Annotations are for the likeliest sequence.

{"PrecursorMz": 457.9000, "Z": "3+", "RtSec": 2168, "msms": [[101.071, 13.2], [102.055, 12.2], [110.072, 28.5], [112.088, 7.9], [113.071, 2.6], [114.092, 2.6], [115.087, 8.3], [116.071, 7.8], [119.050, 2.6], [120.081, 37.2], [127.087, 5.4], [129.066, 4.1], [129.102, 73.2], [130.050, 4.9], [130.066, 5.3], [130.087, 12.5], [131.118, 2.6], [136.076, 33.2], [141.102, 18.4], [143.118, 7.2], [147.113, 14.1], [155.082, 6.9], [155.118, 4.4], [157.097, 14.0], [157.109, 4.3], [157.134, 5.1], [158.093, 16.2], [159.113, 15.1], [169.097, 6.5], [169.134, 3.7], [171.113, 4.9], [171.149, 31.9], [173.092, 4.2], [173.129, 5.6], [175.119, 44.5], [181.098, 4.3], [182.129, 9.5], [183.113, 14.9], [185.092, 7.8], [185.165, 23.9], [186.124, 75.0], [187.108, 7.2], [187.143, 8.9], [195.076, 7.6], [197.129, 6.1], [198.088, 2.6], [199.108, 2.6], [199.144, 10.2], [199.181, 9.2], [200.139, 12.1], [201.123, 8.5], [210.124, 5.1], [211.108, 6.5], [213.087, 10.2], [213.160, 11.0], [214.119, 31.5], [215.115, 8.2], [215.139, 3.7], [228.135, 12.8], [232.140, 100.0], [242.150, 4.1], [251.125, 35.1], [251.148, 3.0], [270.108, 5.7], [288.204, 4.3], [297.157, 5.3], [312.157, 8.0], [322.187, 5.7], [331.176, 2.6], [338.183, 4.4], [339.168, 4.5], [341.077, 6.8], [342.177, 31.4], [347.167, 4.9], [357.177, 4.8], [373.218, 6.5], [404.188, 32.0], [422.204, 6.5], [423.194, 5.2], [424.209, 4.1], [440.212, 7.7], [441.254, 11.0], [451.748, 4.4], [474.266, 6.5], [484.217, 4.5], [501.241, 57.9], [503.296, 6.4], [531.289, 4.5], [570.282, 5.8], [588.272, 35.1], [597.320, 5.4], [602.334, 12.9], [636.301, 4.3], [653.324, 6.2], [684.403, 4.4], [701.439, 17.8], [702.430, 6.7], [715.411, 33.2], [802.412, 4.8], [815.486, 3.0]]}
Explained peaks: 102.055 is E immonium, 112.088 is R-NH3 immonium, 157.109 is y1-H2O, 158.093 is y1-NH3, 171.113 is a2, 175.119 is y1, 181.098 is b2-H2O, 199.108 is b2, 215.115 is y2-NH3, 232.140 is y2, 251.125 is y5++, 270.108 is int(PGD), 342.177 is y7-H2O++, 347.167 is y3, 404.188 is y4, 484.217 is y5-NH3, 501.241 is y5, 570.282 is b5, 588.272 is y6, 802.412 is y8
ID: (+42.01)-GVEIETISPGDGR
Match confidence: 0.90
Mods: acetylation on the N-terminus; Elemental formula: C57H94N16O23; Calculated mass: 1370.6678 Da; Error: +7.6 ppm; Explained intensity: 33%; From protein: Peptidyl-prolyl cis-trans isomerase FKBP1B (FKBP1B, P68106); Protein positions: 2-14; Organism: Homo sapiens; Neutral mass: 1370.678 Da; Order not shown by the fragments: G1-V2, E3-E5, T6-I7

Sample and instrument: The sample originates from Homo sapiens. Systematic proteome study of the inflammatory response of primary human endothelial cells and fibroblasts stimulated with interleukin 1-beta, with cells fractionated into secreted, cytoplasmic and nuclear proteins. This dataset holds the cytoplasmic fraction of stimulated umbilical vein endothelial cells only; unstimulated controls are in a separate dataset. Experimental condition: strain: HUVEC (primary human umbilical vein endothelial cells); material: endothelial cells; treatment: interleukin 1-beta; extract: cytoplasmic fraction; method: Q Exactive, data-dependent acquisition, label-free. Enzymatic digestion was performed using trypsin. Which fragmentation method? HCD.